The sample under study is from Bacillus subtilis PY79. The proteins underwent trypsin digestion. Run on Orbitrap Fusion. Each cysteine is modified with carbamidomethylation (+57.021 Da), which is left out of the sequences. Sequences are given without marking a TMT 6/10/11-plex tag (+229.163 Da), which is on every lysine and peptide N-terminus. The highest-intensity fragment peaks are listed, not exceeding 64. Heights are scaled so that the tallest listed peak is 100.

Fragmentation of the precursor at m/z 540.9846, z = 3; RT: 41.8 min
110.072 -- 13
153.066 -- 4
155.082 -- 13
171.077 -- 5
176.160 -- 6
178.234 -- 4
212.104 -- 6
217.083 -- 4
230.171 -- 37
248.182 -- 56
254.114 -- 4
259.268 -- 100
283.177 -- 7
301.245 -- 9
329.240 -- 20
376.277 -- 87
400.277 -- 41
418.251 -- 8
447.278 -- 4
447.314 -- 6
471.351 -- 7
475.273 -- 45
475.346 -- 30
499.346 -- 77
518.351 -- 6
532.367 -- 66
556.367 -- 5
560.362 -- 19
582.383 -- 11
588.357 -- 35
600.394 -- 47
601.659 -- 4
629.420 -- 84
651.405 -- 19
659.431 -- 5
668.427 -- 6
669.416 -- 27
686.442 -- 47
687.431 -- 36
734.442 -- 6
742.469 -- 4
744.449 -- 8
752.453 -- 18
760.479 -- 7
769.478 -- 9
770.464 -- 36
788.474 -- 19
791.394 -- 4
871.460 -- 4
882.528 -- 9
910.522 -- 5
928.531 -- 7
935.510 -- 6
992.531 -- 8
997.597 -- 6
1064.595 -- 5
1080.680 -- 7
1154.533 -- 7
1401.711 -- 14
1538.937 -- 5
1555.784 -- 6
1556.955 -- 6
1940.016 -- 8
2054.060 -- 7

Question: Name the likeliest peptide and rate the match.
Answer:
- VAVTSTM(ox)GPGVK, secure

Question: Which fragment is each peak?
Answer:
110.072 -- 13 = ?
153.066 -- 4 = ?
155.082 -- 13 = internal-GP
171.077 -- 5 = ?
176.160 -- 6 = ?
178.234 -- 4 = ?
212.104 -- 6 = internal-GPG
217.083 -- 4 = ?
230.171 -- 37 = tag ion
248.182 -- 56 = ?
254.114 -- 4 = ?
259.268 -- 100 = ?
283.177 -- 7 = ?
301.245 -- 9 = a1
329.240 -- 20 = b1
376.277 -- 87 = y1
400.277 -- 41 = b2
418.251 -- 8 = ?
447.278 -- 4 = ?
447.314 -- 6 = ?
471.351 -- 7 = a3
475.273 -- 45 = ?
475.346 -- 30 = y2
499.346 -- 77 = b3
518.351 -- 6 = ?
532.367 -- 66 = y3
556.367 -- 5 = ?
560.362 -- 19 = ?
582.383 -- 11 = b4-H2O
588.357 -- 35 = ?
600.394 -- 47 = b4
601.659 -- 4 = ?
629.420 -- 84 = y4
651.405 -- 19 = ?
659.431 -- 5 = a5
668.427 -- 6 = ?
669.416 -- 27 = b5-H2O
686.442 -- 47 = y5
687.431 -- 36 = b5
734.442 -- 6 = ?
742.469 -- 4 = ?
744.449 -- 8 = ?
752.453 -- 18 = ?
760.479 -- 7 = a6
769.478 -- 9 = y6-CH4SO
770.464 -- 36 = b6-H2O
788.474 -- 19 = b6
791.394 -- 4 = ?
871.460 -- 4 = ?
882.528 -- 9 = ?
910.522 -- 5 = ?
928.531 -- 7 = b8-CH4SO
935.510 -- 6 = b7
992.531 -- 8 = b8
997.597 -- 6 = ?
1064.595 -- 5 = ?
1080.680 -- 7 = ?
1154.533 -- 7 = ?
1401.711 -- 14 = ?
1538.937 -- 5 = ?
1555.784 -- 6 = ?
1556.955 -- 6 = ?
1940.016 -- 8 = ?
2054.060 -- 7 = ?

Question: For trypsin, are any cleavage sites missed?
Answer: No missed cleavages.